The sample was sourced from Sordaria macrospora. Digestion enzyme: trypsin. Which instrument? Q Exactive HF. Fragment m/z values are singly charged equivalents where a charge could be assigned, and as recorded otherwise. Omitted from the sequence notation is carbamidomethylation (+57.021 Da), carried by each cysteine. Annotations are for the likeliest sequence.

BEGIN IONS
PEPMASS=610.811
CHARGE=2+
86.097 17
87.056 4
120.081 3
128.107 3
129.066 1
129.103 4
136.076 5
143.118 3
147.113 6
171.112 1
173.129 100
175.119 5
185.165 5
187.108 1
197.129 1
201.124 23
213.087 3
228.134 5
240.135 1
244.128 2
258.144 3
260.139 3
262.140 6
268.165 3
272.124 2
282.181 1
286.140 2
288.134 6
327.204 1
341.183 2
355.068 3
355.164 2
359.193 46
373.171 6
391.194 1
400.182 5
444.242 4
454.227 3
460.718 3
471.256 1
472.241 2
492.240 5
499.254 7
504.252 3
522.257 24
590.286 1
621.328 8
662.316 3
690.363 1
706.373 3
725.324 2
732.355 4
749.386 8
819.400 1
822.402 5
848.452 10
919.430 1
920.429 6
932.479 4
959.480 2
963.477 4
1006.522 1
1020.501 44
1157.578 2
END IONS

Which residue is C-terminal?
The residue is lysine (K).

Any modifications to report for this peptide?
No reportable modification.

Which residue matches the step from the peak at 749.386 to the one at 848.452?
Gap: 99.066 | Match: valine (V) | Residue mass: 99.068

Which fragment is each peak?
147.11 y1 +K | 262.14 y2 +D | 359.19 y3 +P | 522.26 y4 +Y | 621.33 y5 +V | 749.39 y6 +Q | 848.45 y7 +V | 963.48 y8 +D | 1020.50 y9 +G | 201.12 b2 +SL | 258.14 b3 +G | 373.17 b4 +D | 472.24 b5 +V | 959.48 b9 | 129.10 y1-H2O | 244.13 y2-H2O | 341.18 y3-H2O | 732.36 y6-NH3 | 240.14 b3-H2O | 355.16 b4-H2O | 454.23 b5-H2O | 173.13 a2 | 444.24 a5 | 143.12 int LG-CO | 171.11 int LG | 213.09 int PD | 228.13 int VQ | 272.12 int GDV | 286.14 int LGD | 327.20 int VQV | 400.18 int GDVQ | 86.10 imm(L/I) | 136.08 imm(Y)

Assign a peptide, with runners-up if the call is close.
SLGDVQVYPDK, 99%

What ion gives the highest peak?
The peak at m/z 173.129 belongs to a2, i.e. the first 2 residues (SL), charge 1+, minus CO.

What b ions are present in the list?
b2, b3, b4, b5 and b9.

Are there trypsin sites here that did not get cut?
No site was missed.

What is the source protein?
Elongation factor 2 (SMACR_00852, A0A8S9A7J5), residues 198 to 208.